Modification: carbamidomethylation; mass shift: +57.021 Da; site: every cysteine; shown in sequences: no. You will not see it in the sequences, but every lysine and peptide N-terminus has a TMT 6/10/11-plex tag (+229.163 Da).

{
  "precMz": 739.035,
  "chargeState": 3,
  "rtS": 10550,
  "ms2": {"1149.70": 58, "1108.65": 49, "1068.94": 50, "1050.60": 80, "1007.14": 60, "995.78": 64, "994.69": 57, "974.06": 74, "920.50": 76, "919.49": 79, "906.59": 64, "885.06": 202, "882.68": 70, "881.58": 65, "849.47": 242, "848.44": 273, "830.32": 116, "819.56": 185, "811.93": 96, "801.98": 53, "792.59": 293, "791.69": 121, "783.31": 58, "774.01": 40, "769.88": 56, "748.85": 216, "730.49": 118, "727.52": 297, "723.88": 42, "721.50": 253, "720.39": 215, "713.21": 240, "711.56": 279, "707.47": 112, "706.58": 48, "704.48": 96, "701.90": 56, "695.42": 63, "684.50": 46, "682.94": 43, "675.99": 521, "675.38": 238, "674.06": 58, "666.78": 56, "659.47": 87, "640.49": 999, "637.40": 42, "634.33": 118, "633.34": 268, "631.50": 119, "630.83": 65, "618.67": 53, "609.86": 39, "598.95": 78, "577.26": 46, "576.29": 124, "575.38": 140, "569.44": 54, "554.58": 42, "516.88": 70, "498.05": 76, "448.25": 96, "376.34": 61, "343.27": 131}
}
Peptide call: YVELFLNSTAGASGGAYEH (90%)
Mods: only the fixed ones
Molecular formula: C97[13C]4H148N23[15N]O32
Calculated mass: 2214.0796 Da
Share of listed intensity explained: 23%
Cleavages seen: 10 of 18
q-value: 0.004
Cleavage: one end was not made by the enzyme
Residues the ladder does not order: Y1-F5, S8-T9, G15-A16, Y17-H19
Identified fragments:
y3	448.25
y5	576.29
y5+i	577.26
y6	633.34
y6+i	634.33
b10²⁺	684.50
b11²⁺	713.21
y7	720.39
b12²⁺	748.85
y9	848.44
b5	881.58
y10	919.49
b6	994.69
b7	1108.65

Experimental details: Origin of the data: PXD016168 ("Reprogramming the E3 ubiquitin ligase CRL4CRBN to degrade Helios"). The analysed material came from Homo sapiens. Sample details: run type: fraction series; strain: Jurkat; material: cells; health: T-cell acute lymphoblastic leukemia cell line; time: 4 hours; tmt channels: vehicle (DMSO) x3, ALV1 1 µM, ALV2 1 µM; fraction: 21. The sample was digested using trypsin. Tandem mass spectra were obtained on Orbitrap Fusion Lumos by means of CID fragmentation. MS2 resolution: low (0.5 m/z tolerance).